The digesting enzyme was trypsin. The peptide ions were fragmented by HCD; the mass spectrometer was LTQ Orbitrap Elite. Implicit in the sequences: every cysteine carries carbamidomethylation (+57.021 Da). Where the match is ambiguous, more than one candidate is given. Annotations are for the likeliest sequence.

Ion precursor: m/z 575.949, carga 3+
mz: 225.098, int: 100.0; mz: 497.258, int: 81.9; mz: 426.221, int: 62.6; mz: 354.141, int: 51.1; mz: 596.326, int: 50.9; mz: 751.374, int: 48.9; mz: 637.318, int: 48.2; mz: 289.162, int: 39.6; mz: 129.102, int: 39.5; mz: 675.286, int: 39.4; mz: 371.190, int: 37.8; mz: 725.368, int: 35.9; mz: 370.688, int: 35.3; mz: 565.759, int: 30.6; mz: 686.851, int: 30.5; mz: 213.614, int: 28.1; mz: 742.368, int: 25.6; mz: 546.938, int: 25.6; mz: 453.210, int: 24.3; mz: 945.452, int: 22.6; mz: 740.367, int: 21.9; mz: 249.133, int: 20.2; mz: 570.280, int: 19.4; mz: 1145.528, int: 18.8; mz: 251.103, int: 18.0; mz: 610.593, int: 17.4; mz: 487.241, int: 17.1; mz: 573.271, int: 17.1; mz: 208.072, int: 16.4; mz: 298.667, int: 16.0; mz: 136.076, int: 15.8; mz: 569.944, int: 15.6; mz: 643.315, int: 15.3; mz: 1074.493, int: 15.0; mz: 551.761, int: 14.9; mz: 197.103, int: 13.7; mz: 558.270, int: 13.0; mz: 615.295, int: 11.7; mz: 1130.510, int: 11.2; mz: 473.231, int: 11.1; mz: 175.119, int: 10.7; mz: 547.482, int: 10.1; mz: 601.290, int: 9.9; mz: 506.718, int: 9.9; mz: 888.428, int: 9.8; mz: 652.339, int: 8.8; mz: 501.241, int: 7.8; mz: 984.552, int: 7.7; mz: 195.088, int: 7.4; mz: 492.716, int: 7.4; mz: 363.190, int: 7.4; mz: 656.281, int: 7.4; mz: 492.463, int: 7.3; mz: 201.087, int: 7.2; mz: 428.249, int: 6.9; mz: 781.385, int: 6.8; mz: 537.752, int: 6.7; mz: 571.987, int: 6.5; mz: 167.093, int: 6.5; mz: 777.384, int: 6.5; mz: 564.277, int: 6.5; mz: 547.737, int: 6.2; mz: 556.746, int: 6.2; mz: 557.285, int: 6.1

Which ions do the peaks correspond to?
175.119 = y1 +R; 289.162 = y3 +GG; 426.221 = y4 +H; 213.614 = y4²⁺; 497.258 = y5 +A; 249.133 = y5²⁺; 596.326 = y6 +V; 298.667 = y6²⁺; 725.368 = y7 +E; 363.190 = y7²⁺; 888.428 = y8 +Y; 945.452 = y9 +G; 473.231 = y9²⁺; 1074.493 = y10 +E; 537.752 = y10²⁺; 1145.528 = y11 +A; 573.271 = y11²⁺; 637.318 = y12²⁺ +K; 686.851 = y13²⁺ +V; 751.374 = y14²⁺ +E; 546.938 = y15³⁺ +H; 225.098 = b2 +SH; 354.141 = b3 +E; 453.210 = b4 +V; 652.339 = b6 +KA; 781.385 = b7 +E; 501.241 = b9²⁺ +GY; 1130.510 = b10 +E; 565.759 = b10²⁺; 615.295 = b11²⁺ +V; 742.368 = y14-H2O²⁺; 564.277 = b5-NH3; 197.103 = a2; 569.944 = prec-H2O³⁺; 167.093 = HG-CO internal; 195.088 = HG internal; 201.087 = AE internal; 428.249 = EVKA internal; 136.076 = immonium Y; 570.280 = prec-H2O³⁺ iso1

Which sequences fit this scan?
SHEVKAEGYEVAHGGR
Confidence: 0.99
Not ruled out: none